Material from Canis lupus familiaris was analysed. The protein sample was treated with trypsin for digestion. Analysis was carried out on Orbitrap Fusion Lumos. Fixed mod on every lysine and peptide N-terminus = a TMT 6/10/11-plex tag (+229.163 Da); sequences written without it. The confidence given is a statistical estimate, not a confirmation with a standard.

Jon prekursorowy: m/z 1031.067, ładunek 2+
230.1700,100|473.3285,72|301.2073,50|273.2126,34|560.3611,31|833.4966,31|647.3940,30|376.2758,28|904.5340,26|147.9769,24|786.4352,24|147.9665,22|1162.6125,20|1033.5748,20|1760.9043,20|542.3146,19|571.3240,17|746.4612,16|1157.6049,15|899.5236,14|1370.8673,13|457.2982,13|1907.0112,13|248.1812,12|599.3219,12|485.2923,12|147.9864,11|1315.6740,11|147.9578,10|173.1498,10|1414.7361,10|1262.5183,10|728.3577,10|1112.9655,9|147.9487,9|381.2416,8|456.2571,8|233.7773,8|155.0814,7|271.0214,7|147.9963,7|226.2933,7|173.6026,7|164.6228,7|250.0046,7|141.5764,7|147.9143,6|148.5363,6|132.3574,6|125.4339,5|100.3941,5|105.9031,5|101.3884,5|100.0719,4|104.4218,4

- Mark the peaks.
  int(GP)	155.0814
tag ion	230.1700
a1	273.2126
b1	301.2073
y1	376.2758
a3	457.2982
y2	473.3285
b3	485.2923
b4	542.3146
y3	560.3611
int(PSGPFL)	599.3219
y4	647.3940
y5	746.4612
b6	786.4352
y6	833.4966
b7	899.5236
y7	904.5340
y8	1033.5748
b9	1157.6049
y9	1162.6125
b11	1315.6740
b12	1414.7361

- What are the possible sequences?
  1. APSGPFLEEASVSSPK 0.99

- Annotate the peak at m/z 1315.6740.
  The ion observed at m/z 1315.6740 is b11. It represents the first 11 residues (APSGPFLEEAS), charge 1+.

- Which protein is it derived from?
  HEAT repeat-containing protein 6 (HEATR6, A0A8C0Q218), residues 630 to 645.

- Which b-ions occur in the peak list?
  b1, b3, b4, b6, b7, b9, b11 and b12.